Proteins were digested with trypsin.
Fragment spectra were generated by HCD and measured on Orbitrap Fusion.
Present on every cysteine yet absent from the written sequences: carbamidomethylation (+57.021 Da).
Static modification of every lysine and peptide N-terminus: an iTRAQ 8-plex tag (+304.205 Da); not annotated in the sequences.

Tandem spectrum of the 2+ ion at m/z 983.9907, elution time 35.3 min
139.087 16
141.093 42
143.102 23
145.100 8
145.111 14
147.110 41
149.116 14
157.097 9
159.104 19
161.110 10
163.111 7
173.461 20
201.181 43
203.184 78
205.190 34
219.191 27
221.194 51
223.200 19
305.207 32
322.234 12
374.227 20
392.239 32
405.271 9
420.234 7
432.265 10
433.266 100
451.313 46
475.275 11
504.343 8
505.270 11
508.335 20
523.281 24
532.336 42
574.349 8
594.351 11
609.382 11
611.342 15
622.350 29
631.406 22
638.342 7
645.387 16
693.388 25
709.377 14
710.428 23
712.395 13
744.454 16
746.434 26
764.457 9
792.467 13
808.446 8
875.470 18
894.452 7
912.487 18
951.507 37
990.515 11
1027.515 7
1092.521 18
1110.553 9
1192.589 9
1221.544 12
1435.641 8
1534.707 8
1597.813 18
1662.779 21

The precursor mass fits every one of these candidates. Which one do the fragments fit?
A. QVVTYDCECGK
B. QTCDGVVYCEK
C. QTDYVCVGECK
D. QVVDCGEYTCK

QVVDCGEYTCK, listed as D. Totals of matched b and y ions: 7 for A, 3 for B, 4 for C and 12 for D.

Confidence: 0.99
Annotation: 405.27 [a1], 433.27 [b1], 451.31 [y1], 504.34 [a2], 532.34 [b2], 611.34 [y2], 631.41 [b3], 712.40 [y3], 746.43 [b4], 875.47 [y4], 1092.52 [b7], 1221.54 [y7], 1435.64 [y9], 1534.71 [y10]